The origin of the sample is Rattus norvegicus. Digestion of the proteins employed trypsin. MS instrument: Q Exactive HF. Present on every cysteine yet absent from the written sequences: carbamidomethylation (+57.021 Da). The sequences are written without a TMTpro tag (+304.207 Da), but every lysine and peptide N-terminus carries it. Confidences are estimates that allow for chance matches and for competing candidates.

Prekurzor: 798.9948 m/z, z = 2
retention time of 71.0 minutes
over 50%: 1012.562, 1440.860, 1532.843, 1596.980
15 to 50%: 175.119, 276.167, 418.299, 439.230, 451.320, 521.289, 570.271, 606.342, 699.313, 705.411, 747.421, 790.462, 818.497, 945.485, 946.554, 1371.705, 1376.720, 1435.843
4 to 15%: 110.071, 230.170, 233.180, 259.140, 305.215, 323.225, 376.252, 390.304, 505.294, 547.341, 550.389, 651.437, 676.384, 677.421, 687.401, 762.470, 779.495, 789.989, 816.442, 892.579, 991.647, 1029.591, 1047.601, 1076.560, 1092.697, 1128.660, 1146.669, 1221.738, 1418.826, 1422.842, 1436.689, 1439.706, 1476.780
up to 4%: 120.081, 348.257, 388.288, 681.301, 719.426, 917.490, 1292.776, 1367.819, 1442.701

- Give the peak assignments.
  y1 = 451.320 | y2 = 550.389 | y3 = 651.437 | y4 = 779.495 | y5 = 892.579 | y6 = 991.647 | y7 = 1092.697 | y8 = 1221.738 | b1 = 376.252 | b2 = 505.294 | b3 = 606.342 | b4 = 705.411 | b5 = 818.497 | b6 = 946.554 | b7 = 1047.601 | b8 = 1146.669 | y4-NH3 = 762.470 | b4-H2O = 687.401 | b7-H2O = 1029.591 | b8-H2O = 1128.660 | a1 = 348.257 | precursor-H2O 2+ = 789.989 | precursor = 1596.980 | intact tag = 305.215

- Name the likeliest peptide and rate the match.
  AETVIQTVK
ID confidence: very high

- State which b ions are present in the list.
  b1, b2, b3, b4, b5, b6, b7 and b8.

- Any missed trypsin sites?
  None present.

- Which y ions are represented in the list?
  y1, y2, y3, y4, y5, y6, y7 and y8.

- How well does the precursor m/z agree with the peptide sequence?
  Theoretical m/z = 798.9945, thus error = +0.4 ppm.